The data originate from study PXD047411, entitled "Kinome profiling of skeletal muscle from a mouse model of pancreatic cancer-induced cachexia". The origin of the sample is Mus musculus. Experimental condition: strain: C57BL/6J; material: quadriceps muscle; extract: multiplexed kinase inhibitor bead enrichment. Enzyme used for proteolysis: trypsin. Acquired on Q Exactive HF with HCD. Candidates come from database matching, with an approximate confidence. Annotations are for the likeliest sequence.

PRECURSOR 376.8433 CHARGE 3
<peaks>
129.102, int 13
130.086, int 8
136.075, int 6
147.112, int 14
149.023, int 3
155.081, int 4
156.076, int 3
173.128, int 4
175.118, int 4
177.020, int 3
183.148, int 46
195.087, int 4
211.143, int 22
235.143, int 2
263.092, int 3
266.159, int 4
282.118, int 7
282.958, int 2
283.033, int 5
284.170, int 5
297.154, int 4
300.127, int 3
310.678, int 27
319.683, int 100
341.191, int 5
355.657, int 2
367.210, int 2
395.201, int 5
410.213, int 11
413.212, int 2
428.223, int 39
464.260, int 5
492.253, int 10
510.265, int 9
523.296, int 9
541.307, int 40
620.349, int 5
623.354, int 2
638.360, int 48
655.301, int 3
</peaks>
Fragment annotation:
147.112  y1 +K
129.102  y1-H2O
130.086  y1-NH3
355.657  y6-H2O²⁺
Rank 1: EASLEHEEGK
Est. probability: 0.20
Alternatives: M[+15.9949]PNSERHGGK (0.05); another sequence or form (0.75)
Different peptides fit this precursor.